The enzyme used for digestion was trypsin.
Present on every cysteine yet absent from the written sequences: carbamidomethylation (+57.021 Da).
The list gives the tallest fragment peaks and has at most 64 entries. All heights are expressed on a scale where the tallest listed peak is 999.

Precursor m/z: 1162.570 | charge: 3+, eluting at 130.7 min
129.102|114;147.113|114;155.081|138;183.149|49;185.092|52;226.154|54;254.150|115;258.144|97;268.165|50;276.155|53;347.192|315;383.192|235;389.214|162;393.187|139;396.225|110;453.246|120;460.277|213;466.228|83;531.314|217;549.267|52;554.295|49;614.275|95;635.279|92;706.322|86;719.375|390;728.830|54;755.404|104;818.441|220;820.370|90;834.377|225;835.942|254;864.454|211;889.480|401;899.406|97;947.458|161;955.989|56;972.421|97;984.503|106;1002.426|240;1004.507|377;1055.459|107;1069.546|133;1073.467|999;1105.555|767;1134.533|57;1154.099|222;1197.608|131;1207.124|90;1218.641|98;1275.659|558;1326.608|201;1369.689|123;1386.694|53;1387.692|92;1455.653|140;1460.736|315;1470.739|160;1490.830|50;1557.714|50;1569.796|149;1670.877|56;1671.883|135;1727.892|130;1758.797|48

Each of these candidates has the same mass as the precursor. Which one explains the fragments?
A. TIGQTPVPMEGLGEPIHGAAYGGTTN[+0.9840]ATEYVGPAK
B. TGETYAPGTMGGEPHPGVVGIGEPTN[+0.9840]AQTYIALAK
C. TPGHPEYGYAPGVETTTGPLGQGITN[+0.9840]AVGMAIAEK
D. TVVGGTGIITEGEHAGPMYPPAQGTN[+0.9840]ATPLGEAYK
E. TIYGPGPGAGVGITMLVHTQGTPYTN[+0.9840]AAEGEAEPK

Option C: TPGHPEYGYAPGVETTTGPLGQGITN[+0.9840]AVGMAIAEK. b and y ions matched: 3 for A, 1 for B, 26 for C, 2 for D and 2 for E.

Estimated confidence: 0.99
Peaks accounted for:
y1-H2O 129.10
y1 147.11
int PG 155.08
int PGV 254.15
y2-H2O 258.14
int GPL 268.17
y2 276.16
y3 347.19
int PGVE 383.19
b4 393.19
int PLGQ 396.23
int PLGQG 453.25
y4 460.28
y5 531.31
b12(2+) 614.28
y7 719.38
y8 818.44
b16-H2O(2+) 820.37
y17(2+) 835.94
y18(2+) 864.45
y9 889.48
b18-H2O(2+) 899.41
b9 1002.43
y10 1004.51
b10-H2O 1055.46
b10 1073.47
y11 1105.56
b23(2+) 1134.53
y25(2+) 1207.12
y12 1218.64
y13 1275.66
b13 1326.61
y14-NH3 1386.69
b14 1455.65
y15 1460.74
y17 1670.88
y18 1727.89
b17 1758.80